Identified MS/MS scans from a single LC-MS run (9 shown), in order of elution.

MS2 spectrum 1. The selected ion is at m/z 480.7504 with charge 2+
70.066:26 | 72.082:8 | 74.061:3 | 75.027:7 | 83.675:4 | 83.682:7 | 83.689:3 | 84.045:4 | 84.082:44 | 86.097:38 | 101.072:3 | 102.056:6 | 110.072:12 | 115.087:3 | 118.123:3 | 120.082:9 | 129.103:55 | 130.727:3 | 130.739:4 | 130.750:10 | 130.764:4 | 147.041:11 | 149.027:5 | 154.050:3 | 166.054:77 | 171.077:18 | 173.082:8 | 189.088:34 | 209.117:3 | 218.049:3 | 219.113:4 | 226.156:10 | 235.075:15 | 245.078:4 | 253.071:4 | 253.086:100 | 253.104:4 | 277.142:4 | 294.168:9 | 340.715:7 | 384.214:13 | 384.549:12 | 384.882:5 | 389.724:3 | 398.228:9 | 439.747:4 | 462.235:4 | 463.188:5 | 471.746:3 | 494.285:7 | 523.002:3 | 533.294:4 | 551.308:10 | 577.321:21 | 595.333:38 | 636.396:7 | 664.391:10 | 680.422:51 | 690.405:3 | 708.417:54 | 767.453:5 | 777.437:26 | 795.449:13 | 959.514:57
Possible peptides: {"HRVTTISM(+15.99)": "probable, 90%"}
Modifications: oxidation on M8 | Elemental formula: C39H69N13O13S | Precursor neutral mass: 959.486 Da
Fragment annotation: y1 166.054; y2 253.086; b2 294.168; b4 494.285; b5 595.333; b6 708.417; b7 795.449; b7^2 398.228; y1-CH4SO 102.056; y2-CH4SO 189.088; y2-H2O 235.075; b2-NH3 277.142; b5-H2O 577.321; b6-H2O 690.405; b7-H2O 777.437; a6 680.422; a7 767.453; precursor-H2O^2 471.746; imm V 72.082; imm T 74.061; imm L/I 86.097; imm H 110.072

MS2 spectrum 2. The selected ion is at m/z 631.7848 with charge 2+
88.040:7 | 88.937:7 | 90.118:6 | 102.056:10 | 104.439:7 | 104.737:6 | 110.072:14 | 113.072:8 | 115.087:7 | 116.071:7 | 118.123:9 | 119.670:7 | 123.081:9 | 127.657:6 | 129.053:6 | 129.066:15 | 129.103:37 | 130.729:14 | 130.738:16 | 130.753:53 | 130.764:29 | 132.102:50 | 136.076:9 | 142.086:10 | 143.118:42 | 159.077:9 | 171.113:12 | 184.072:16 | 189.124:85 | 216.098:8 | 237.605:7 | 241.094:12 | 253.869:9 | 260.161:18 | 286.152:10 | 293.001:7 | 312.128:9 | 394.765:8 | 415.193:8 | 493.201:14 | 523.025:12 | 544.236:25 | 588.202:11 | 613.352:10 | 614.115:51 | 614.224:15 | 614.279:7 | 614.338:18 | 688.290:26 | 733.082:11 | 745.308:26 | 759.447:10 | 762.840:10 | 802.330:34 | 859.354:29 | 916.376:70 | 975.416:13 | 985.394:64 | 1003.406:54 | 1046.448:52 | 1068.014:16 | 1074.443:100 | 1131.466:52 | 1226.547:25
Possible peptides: {"REEESGGGGGSAGL": "secure, 99%"}
Modifications: none | Elemental formula: C48H79N17O23 | Precursor neutral mass: 1261.555 Da
Fragment annotation: y1 132.102; y2 189.124; y3 260.161; b2 286.152; b3 415.193; b4 544.236; b6 688.290; b7 745.308; b8 802.330; b9 859.354; b10 916.376; b11 1003.406; b12 1074.443; b13 1131.466; y2-H2O 171.113; b11-H2O 985.394; b11-H2O^2 493.201; a11 975.416; a12 1046.448; int(AG) 129.066; int(SA) 159.077; int(GSA) 216.098; imm E 102.056

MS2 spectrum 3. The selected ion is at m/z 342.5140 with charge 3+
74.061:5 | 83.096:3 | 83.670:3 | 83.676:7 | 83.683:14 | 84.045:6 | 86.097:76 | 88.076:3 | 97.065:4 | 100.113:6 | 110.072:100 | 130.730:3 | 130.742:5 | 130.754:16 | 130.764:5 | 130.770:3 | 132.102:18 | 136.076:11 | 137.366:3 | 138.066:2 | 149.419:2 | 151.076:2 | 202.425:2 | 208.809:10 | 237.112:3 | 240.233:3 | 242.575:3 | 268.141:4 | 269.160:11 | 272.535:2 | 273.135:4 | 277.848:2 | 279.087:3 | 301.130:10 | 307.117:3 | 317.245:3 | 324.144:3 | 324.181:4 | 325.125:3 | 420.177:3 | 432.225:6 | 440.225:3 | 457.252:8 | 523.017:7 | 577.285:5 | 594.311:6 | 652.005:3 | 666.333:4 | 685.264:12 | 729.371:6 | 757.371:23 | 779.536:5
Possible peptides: {"QRATHYHL": "secure, 98%"}
Modifications: none | Elemental formula: C45H68N16O12 | Precursor neutral mass: 1024.520 Da
Fragment annotation: y1 132.102; y2 269.160; y3 432.225; b4 457.252; b5 594.311; b6 757.371; b2-NH3 268.141; b4-NH3 440.225; b5-NH3 577.285; int(HY-CO) 273.135; int(HY) 301.130; imm T 74.061; imm Q-NH3 84.045; imm L/I 86.097; imm H 110.072; imm Y 136.076

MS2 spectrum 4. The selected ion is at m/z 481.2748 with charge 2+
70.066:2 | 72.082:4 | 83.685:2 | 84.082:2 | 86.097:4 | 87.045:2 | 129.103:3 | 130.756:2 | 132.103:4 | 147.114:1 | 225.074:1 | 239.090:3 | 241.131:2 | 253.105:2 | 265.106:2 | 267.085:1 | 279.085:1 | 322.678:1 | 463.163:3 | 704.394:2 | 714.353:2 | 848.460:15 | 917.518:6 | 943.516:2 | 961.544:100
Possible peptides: {"TRTERSVL": "probable, 85%", "another sequence or form": "outside chance, 15%"}
Modifications: none | Elemental formula: C39H72N14O14 | Precursor neutral mass: 960.535 Da
Fragment annotation: y1 132.103; y6 704.394; b5^2 322.678; b2-NH3 241.131; b6-NH3 714.353; precursor 961.544; imm V 72.082; imm L/I 86.097

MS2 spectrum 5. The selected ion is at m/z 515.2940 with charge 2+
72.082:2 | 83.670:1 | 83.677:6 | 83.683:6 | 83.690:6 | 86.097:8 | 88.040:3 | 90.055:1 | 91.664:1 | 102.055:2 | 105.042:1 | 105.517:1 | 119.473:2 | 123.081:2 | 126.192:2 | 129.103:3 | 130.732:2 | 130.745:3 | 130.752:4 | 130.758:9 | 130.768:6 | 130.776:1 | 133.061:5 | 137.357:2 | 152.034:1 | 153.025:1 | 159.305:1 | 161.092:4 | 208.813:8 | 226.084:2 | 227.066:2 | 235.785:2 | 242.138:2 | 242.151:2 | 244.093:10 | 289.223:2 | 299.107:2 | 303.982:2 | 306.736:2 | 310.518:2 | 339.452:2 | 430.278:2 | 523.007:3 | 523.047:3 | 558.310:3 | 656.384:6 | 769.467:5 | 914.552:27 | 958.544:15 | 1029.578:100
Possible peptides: {"DQLSRRLAA": "secure, 99%"}
Modifications: none | Elemental formula: C42H76N16O14 | Precursor neutral mass: 1028.573 Da
Fragment annotation: y1 90.055; y2 161.092; y4 430.278; y8 914.552; b2 244.093; y6-NH3 656.384; y7-NH3 769.467; b2-H2O 226.084; b2-NH3 227.066; a1 88.040; precursor 1029.578; imm L/I 86.097

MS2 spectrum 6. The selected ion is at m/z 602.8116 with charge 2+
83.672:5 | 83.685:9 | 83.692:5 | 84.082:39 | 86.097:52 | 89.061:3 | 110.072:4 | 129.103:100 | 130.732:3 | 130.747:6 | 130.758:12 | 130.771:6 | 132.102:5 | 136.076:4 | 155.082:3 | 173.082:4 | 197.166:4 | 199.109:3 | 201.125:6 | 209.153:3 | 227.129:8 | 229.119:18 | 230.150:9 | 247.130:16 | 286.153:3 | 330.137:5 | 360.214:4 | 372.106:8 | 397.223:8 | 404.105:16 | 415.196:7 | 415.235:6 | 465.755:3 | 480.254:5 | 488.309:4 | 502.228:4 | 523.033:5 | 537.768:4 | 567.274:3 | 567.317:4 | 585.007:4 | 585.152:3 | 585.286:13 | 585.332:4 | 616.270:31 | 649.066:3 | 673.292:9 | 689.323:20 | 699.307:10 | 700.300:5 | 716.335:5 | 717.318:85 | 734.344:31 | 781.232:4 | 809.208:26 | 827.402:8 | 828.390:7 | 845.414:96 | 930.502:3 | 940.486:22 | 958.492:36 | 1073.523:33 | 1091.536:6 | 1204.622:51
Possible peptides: {"REESNTKIDL": "secure, 99%"}
Modifications: none | Elemental formula: C49H85N15O20 | Precursor neutral mass: 1203.609 Da
Fragment annotation: y1 132.102; y2 247.130; y3 360.214; y4 488.309; b2 286.153; b3 415.196; b4 502.228; b5 616.270; b6 717.318; b7 845.414; b8 958.492; b9 1073.523; y2-H2O 229.119; b6-H2O 699.307; b7-H2O 827.402; b7-NH3 828.390; b8-H2O 940.486; a6 689.323; a8 930.502; precursor 1204.622; int(TK) 230.150; imm K-NH3 84.082; imm L/I 86.097

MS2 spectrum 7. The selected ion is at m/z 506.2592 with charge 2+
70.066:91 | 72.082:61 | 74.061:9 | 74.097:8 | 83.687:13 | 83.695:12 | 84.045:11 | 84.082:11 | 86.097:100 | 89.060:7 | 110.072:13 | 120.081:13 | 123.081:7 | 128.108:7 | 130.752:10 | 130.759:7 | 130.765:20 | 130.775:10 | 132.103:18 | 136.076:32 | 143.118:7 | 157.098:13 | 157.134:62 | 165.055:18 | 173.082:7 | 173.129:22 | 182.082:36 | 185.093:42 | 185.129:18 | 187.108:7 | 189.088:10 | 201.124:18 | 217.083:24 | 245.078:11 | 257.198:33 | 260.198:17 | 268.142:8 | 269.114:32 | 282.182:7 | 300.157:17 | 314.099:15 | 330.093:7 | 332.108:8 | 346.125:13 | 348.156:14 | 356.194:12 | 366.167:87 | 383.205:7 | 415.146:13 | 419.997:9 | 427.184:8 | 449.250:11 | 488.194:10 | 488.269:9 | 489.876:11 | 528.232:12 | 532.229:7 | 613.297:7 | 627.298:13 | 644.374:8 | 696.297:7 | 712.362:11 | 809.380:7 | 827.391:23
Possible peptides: {"ALDVQEHSL": "probable, 85%", "another sequence or form": "outside chance, 15%"}
Modifications: none | Elemental formula: C43H70N12O16 | Precursor neutral mass: 1010.504 Da
Fragment annotation: y1 132.103; y3 356.194; y5 613.297; y6 712.362; y7 827.391; b2 185.129; b3 300.157; y2-H2O 201.124; y7-H2O 809.380; a2 157.134; imm V 72.082; imm E-H2O 84.045; imm L/I 86.097; imm H 110.072

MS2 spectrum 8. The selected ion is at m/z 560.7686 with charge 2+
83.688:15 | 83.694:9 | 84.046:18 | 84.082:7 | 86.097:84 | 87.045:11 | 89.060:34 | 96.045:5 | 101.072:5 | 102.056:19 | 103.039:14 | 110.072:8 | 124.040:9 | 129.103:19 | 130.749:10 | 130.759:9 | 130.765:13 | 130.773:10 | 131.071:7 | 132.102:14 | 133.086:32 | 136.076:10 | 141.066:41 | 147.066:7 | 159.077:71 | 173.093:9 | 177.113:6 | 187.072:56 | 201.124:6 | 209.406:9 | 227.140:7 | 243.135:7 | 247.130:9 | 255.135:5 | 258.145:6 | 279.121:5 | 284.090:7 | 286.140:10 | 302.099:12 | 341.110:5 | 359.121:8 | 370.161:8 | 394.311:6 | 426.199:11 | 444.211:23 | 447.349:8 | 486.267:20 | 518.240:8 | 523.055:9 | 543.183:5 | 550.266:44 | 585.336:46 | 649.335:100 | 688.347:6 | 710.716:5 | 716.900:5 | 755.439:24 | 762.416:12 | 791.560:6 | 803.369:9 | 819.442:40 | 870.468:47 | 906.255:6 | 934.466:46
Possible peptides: {"GEDGIVRM(+15.99)DL": "secure, 99%"}
Modifications: oxidation on M8 | Elemental formula: C45H77N13O18S | Precursor neutral mass: 1119.523 Da
Fragment annotation: y1 132.102; y2 247.130; y4 550.266; y5 649.335; y6 762.416; y7 819.442; y8 934.466; b2 187.072; b3 302.099; b4 359.121; y4-CH4SO 486.267; y5-CH4SO 585.336; y7-CH4SO 755.439; y8-CH4SO 870.468; b3-H2O 284.090; b4-H2O 341.110; a2 159.077; int(DGI) 286.140; int(VRM(+15.99)D) 518.240; imm E-H2O 84.046; imm L/I 86.097; imm E 102.056

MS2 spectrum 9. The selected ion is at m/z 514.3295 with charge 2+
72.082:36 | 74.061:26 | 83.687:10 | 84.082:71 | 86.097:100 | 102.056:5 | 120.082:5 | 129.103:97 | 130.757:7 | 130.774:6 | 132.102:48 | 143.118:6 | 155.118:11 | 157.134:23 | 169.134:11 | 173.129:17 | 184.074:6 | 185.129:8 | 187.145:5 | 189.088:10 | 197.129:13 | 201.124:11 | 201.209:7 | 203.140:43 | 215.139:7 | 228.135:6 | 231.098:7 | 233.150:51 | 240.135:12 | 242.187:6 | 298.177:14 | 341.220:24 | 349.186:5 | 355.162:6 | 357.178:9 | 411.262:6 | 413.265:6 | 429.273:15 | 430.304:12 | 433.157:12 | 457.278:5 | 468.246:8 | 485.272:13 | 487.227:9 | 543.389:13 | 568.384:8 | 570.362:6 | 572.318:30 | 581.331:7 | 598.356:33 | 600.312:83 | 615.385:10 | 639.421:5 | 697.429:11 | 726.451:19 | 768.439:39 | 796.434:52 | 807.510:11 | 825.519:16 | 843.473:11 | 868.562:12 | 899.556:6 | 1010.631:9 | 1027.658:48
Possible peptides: {"KENIIKVAI": "secure, 99%"}
Modifications: none | Elemental formula: C47H86N12O13 | Precursor neutral mass: 1026.644 Da
Fragment annotation: y1 132.102; y2 203.140; y4 430.304; y5 543.389; y8 899.556; b4 485.272; b5 598.356; b6 726.451; b7 825.519; b7^2 413.265; y2-H2O 185.129; b2-H2O 240.135; b3-NH3 355.162; b4-NH3 468.246; b5-NH3 581.331; b7-H2O 807.510; a4 457.278; a5 570.362; precursor 1027.658; int(NII) 341.220; int(ENI) 357.178; imm V 72.082; imm K-NH3 84.082; imm L/I 86.097; imm E 102.056

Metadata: The sample was taken from Homo sapiens. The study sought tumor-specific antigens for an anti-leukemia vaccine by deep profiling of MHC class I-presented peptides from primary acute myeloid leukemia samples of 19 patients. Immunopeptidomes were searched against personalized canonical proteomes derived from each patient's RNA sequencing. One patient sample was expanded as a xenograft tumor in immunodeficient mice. Note that the peptides were measured with no protease digestion. Acquired on Q Exactive HF.